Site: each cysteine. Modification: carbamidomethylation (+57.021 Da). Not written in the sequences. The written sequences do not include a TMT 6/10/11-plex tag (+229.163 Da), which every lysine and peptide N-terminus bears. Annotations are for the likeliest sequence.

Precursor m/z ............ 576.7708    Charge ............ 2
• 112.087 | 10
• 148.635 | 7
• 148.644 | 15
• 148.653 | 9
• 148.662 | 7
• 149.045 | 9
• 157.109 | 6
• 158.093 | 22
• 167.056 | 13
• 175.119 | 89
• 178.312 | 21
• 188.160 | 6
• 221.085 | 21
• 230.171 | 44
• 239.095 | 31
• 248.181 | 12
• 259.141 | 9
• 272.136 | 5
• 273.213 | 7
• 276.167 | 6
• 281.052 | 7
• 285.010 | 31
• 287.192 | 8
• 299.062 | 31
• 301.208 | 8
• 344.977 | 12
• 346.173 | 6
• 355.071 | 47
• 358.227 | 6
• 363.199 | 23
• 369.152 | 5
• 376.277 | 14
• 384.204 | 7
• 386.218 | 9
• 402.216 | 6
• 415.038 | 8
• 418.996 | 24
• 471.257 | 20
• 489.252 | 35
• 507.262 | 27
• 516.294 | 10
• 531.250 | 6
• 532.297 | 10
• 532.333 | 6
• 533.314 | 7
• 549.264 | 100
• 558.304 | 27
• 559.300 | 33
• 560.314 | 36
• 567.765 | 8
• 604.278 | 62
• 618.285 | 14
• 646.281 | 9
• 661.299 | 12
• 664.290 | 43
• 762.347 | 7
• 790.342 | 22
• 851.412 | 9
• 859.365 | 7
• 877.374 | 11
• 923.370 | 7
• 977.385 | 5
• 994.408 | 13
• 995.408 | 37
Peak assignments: 175.12 = y1+; 276.17 = y2+; 363.20 = y3+; 549.26 = y5+; 664.29 = y6+; 287.19 = b1+; 489.25 = b3+; 604.28 = b4+; 661.30 = b5+; 790.34 = b6+; 877.37 = b7+; 157.11 = y1-H2O+; 158.09 = y1-NH3+; 259.14 = y2-NH3+; 346.17 = y3-NH3+; 531.25 = y5-H2O+; 646.28 = y6-H2O+; 859.37 = b7-H2O+; 762.35 = a6+; 567.77 = parent-H2O++; 112.09 = imm R-NH3; 230.17 = whole tag
Proposed peptide: GSDN[Deamidated]GESTR
Reliability: 0.99
Precursor error: +1.1 ppm; Backbone bonds with an ion: 7 of 8; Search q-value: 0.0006; Stretches of unproven order: S2-D3

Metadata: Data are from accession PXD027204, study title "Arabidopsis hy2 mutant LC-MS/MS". Organism of origin: Arabidopsis thaliana. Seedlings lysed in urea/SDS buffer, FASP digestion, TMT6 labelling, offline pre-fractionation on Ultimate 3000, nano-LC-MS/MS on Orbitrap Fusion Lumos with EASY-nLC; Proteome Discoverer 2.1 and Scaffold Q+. Experimental condition: strain: Col-4; material: seedlings; genotype: wild type; medium: half-strength Murashige and Skoog, 1% sucrose, agar; fraction: 5. Proteins were subjected to digestion with trypsin. MS2 spectra: HCD, acquired on Orbitrap Fusion Lumos.